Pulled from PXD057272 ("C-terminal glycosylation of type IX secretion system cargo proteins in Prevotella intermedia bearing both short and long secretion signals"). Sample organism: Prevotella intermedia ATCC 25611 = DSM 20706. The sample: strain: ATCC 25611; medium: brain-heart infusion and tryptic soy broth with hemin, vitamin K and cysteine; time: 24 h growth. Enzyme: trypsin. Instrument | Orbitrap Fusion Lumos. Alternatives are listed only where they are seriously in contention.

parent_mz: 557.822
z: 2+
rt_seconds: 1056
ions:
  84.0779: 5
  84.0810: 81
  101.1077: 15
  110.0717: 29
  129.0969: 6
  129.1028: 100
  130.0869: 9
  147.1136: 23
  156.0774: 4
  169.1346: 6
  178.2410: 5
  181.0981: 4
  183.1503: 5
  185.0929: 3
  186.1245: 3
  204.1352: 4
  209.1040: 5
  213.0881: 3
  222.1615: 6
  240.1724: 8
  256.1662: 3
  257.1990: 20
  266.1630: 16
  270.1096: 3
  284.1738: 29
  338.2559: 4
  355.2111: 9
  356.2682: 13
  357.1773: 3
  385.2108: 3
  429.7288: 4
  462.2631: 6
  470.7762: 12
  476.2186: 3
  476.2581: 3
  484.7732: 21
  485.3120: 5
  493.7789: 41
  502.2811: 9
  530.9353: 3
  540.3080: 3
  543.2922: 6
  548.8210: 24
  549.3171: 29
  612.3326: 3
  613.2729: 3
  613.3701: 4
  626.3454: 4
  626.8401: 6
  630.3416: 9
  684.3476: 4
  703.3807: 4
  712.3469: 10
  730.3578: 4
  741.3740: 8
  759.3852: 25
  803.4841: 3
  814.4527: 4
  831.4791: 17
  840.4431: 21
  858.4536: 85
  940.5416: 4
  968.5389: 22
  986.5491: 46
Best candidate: KKVEQFAHK
Confidence: 99%
PTMs: none | Elemental formula: C51H83N15O13 | Explained intensity: 85%
Annotated peaks:
84.0810: Imm-K-NH3
101.1077: a1
110.0717: Imm-H
129.1028: y1-H2O
130.0869: y1-NH3
147.1136: y1
209.1040: internal-AH
240.1724: b2-NH3
257.1990: b2
266.1630: y2-H2O
284.1738: y2
338.2559: b3-H2O
355.2111: y3
356.2682: b3
357.1773: internal-VEQ
429.7288: y7²⁺
476.2186: internal-EQFA
476.2581: b8-NH3²⁺
484.7732: b8²⁺
485.3120: b4
493.7789: y8²⁺
502.2811: y4
548.8210: prec-H2O²⁺
549.3171: prec-NH3²⁺
613.3701: b5
630.3416: y5
741.3740: y6-H2O
759.3852: y6
803.4841: a7
814.4527: b7-NH3
831.4791: b7
840.4431: y7-H2O
858.4536: y7
940.5416: a8
968.5389: b8
986.5491: y8